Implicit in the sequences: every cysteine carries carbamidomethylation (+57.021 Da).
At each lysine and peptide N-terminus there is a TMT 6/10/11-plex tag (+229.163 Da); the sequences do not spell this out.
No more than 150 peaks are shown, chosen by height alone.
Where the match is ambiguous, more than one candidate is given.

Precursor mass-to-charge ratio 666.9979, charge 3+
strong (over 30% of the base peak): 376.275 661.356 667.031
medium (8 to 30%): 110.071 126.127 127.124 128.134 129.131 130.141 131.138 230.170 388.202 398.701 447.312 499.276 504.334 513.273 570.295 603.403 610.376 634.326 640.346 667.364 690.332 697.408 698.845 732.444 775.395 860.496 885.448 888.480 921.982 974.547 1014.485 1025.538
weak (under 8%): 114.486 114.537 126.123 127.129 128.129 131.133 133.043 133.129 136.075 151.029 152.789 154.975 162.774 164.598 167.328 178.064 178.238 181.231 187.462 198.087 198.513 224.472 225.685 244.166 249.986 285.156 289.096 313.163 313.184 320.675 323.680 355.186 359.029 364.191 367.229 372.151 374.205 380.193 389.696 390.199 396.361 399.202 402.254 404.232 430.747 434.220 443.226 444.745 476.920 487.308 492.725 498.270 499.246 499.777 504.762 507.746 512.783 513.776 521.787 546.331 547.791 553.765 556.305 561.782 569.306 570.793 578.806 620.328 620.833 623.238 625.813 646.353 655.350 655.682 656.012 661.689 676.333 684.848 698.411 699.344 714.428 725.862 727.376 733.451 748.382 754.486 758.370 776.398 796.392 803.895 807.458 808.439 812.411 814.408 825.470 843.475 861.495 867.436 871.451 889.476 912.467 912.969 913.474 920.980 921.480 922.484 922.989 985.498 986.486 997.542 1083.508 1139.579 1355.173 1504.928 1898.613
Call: HMAASSAECQSYAK
Probability: 99%
Mods: only the fixed ones
Precursor mass error: +0.7 ppm
Share of listed intensity explained: 32%
Bonds covered: 13 of 13
Stretches of unproven order: none
Identified fragments: 110.071 Imm-H, 126.123 reporter, 126.127 reporter, 127.124 reporter, 127.129 reporter, 128.129 reporter, 128.134 reporter, 129.131 reporter, 130.141 reporter, 131.133 reporter, 131.138 reporter, 133.043 Imm-C(cam), 136.075 Imm-Y, 230.170 tag ion, 285.156 b3²⁺, 320.675 b4²⁺, 355.186 b5-H2O²⁺, 364.191 b5²⁺, 367.229 b1, 376.275 y1, 398.701 b6-H2O²⁺, 399.202 b6-H2O²⁺ 13C, 404.232 y5-H2O²⁺, 434.220 b7-H2O²⁺, 443.226 b7²⁺, 447.312 y2, 498.270 b2, 507.746 b8²⁺, 569.306 b3, 610.376 y3, 640.346 b4, 697.408 y4, 698.411 y4 13C, 727.376 b5, 796.392 b6-H2O, 807.458 y5-H2O, 808.439 y5-NH3, 814.408 b6, 825.470 y5, 867.436 b7-H2O, 885.448 b7, 985.498 y6, 986.486 a8, 1014.485 b8

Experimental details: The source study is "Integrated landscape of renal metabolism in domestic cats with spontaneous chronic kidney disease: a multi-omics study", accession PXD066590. This one is from Felis catus. The sample: material: kidney medulla. enzyme=trypsin. Source instrument: Orbitrap Fusion Lumos.